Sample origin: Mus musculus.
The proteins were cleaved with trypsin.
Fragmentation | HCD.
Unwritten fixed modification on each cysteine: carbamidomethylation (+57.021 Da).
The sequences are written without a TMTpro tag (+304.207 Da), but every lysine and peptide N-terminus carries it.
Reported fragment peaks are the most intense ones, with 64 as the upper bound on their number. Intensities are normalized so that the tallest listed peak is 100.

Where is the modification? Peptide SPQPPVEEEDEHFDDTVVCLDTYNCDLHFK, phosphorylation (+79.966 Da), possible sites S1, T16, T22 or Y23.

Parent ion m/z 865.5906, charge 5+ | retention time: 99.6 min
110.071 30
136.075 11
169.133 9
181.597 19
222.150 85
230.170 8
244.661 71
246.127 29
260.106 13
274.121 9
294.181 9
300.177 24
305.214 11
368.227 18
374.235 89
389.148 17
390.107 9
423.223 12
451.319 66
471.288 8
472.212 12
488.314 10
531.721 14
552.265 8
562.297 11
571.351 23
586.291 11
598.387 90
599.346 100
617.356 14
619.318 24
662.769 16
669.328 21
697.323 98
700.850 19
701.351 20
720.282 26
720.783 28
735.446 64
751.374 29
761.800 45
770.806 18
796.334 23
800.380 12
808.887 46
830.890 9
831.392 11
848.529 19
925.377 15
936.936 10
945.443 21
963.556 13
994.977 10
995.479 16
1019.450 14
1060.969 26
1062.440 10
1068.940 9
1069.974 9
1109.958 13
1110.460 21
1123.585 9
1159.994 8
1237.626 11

The site that agrees with b1 at 472.212 and b3 at 697.323 is S1 and not T16. Agreement with b3 at 697.323, y9 2+ at 751.374 and y10 2+ at 808.887 is found for S1 but not for T22. There is a fit between b3 at 697.323, y9 2+ at 751.374 and y10 2+ at 808.887 and S1, and none between b3 at 697.323, y9 2+ at 751.374 and y10 2+ at 808.887 and Y23. The location is S1: S[Phospho]PQPPVEEEDEHFDDTVVCLDTYNCDLHFK.

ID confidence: firm, 99%
What each peak is: 599.346 [b3-H3PO4]; 697.323 [b3]; 598.387 [y2]; 451.319 [y1]; 735.446 [y3]; 808.887 [y10 2+]; 110.071 [immonium H]; 246.127 [internal CL-CO]; 751.374 [y9 2+]; 619.318 [y7 2+]; 945.443 [y12 2+]; 1110.460 [b16-H2O 2+ iso1]; 669.328 [a3]; 701.351 [y8 2+ iso1]; 700.850 [y8 2+]; 848.529 [y4]; 368.227 [y3 2+]; 389.148 [internal CLD]; 995.479 [y13 2+ iso1]; 1019.450 [b15-H3PO4 2+]; 260.106 [internal VC]; 1109.958 [b16-H2O 2+]; 963.556 [y5]; 423.223 [internal PPVE]; 472.212 [b1]; 800.380 [y10-NH3 2+]; 305.214 [whole tag]; 136.075 [immonium Y]; 562.297 [y6 2+]; 1237.626 [y7]; 831.392 [b12-H3PO4 2+ iso1]; 936.936 [y12-NH3 2+]; 994.977 [y13 2+]; 294.181 [internal PPV]; 830.890 [b12-H3PO4 2+]; 1123.585 [y6]; 390.107 [internal NCD]; 1069.974 [b16-H3PO4 2+]; 274.121 [internal CL]; 471.288 [b2-H3PO4]; 552.265 [internal PPVEE]; 1159.994 [b17-NH3 2+]